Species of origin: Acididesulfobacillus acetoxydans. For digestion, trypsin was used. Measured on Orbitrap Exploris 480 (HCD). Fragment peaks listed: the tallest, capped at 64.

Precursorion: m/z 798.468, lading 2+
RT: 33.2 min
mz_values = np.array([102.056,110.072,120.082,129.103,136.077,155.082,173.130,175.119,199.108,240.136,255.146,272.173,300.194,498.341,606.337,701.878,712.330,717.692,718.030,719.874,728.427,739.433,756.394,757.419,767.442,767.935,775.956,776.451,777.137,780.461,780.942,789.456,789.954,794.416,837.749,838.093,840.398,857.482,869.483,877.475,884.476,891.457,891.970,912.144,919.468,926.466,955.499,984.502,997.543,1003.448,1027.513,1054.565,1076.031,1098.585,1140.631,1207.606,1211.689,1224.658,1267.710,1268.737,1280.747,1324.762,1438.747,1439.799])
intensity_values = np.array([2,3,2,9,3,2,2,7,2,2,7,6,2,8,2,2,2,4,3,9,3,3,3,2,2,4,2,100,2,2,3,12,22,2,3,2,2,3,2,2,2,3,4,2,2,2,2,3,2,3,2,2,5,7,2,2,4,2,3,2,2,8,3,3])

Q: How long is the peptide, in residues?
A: Peptide length = 14 residues.

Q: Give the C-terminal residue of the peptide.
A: Arginine, R.

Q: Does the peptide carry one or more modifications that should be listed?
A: None.

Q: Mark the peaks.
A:
* 789.954 = precursor-NH3²⁺
* 789.456 = precursor-H2O²⁺
* 1324.762 = b12
* 498.341 = y4
* 1098.585 = b10
* 255.146 = y2-NH3
* 175.119 = y1
* 272.173 = y2
* 728.427 = y6
* 1267.710 = y11-NH3
* 857.482 = y7
* 102.056 = imm E
* 199.108 = b2
* 606.337 = b11²⁺

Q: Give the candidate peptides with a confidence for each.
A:
#1 TPLGTLRETELLPR | high, 99%

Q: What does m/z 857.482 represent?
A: m/z 857.482: y7, the last 7 residues (ETELLPR), charge 1+.

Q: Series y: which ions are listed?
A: y1, y2, y4, y6 and y7.

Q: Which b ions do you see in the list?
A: b2, b10, b11 and b12.